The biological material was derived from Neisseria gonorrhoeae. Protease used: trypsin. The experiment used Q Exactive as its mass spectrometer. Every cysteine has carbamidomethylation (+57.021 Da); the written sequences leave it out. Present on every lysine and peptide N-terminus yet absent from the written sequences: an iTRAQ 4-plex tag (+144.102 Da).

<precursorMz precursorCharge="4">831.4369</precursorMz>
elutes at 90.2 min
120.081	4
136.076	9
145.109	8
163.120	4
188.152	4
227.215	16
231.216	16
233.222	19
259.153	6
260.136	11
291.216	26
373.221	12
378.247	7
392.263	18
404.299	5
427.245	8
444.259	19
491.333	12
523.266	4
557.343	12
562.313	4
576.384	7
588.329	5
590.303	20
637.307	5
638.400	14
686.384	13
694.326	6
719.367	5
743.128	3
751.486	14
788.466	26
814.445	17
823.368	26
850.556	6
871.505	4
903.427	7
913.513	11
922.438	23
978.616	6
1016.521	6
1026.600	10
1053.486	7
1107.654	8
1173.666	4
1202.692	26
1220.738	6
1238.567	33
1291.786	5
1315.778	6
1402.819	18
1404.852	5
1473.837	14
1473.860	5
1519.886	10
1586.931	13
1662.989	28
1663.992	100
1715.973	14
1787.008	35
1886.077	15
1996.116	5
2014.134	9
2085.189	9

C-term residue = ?
Lysine (K).

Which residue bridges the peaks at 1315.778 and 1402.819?
With a residue mass of 87.032, serine (S) matches the gap of 87.041.

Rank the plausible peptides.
{"AGSYNGEVMNAAQVAELASIPSREELLSK": 0.99}

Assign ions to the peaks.
291.216 is y1; 378.247 is y2; 491.333 is y3; 1202.692 is y9; 1315.778 is y10; 1402.819 is y11; 1473.837 is y12; 1586.931 is y13; 1715.973 is y14; 1787.008 is y15; 1886.077 is y16; 2014.134 is y17; 2085.189 is y18; 523.266 is b4; 637.307 is b5; 694.326 is b6; 823.368 is b7; 922.438 is b8; 1053.486 is b9; 1238.567 is b11; 1996.116 is y17-H2O; 188.152 is a1; 136.076 is imm Y; 145.109 is intact tag

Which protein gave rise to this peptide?
Large ribosomal subunit protein uL10 (rplJ, Q5F5R3), residues 109 to 137.